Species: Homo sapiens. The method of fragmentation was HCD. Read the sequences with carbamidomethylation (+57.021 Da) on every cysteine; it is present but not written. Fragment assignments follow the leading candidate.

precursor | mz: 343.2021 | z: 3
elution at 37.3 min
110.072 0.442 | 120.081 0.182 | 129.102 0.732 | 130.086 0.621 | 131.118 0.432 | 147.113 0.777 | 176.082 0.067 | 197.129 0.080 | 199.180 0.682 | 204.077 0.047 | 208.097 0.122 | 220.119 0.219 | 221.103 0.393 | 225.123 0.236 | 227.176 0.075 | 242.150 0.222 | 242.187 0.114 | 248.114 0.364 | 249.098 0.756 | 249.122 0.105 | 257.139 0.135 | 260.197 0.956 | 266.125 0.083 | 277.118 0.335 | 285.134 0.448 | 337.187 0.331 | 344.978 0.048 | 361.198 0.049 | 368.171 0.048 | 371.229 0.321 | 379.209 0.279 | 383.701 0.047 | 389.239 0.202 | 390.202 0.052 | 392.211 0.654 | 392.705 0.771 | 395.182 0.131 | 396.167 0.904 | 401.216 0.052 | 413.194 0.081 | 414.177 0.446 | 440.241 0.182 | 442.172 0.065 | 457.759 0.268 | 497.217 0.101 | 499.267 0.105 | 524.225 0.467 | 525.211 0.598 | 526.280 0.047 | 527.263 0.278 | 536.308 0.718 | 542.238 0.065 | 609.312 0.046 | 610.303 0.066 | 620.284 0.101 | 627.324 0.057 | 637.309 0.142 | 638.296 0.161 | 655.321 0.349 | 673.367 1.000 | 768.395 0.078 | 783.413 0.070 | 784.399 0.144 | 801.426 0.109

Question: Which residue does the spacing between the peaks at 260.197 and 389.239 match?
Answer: Gap 129.042: glutamate (E), residue mass 129.043.

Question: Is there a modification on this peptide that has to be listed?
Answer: The answer is no.

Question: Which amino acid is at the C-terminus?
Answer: K, that is, lysine.

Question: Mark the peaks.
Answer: 147.113 [y(1)]; 260.197 [y(2)]; 389.239 [y(3)]; 536.308 [y(4)]; 673.367 [y(5)]; 337.187 [y(5)^2]; 801.426 [y(6)]; 401.216 [y(6)^2]; 457.759 [y(7)^2]; 227.176 [b(2)]; 129.102 [y(1)-H2O]; 130.086 [y(1)-NH3]; 242.187 [y(2)-H2O]; 371.229 [y(3)-H2O]; 783.413 [y(6)-H2O]; 784.399 [y(6)-NH3]; 392.211 [y(6)-H2O^2]; 392.705 [y(6)-NH3^2]; 199.180 [a(2)]; 242.150 [int(LQ)]; 249.122 [int(FE-CO)]; 257.139 [int(HF-CO)]; 266.125 [int(QH)]; 277.118 [int(FE)]; 285.134 [int(HF)]; 379.209 [int(LQH)]; 390.202 [int(FEI)]; 396.167 [int(HFE-H2O)]; 413.194 [int(QHF)]; 414.177 [int(HFE)]; 526.280 [int(LQHF)]; 527.263 [int(HFEI)]; 542.238 [int(QHFE)]; 110.072 [imm. H]; 120.081 [imm. F]

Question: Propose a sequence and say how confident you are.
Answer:
1. LLQHFEIK [secure, 99%]

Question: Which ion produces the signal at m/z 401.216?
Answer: m/z 401.216: y(6)^2, the last 6 residues (QHFEIK), charge 2+.

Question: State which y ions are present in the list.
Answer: y1, y2, y3, y4, y5, y6 and y7.

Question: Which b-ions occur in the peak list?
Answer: b2.

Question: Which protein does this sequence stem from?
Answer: Cytochrome P450 27C1 (CYP27C1, Q4G0S4), residues 505 to 512.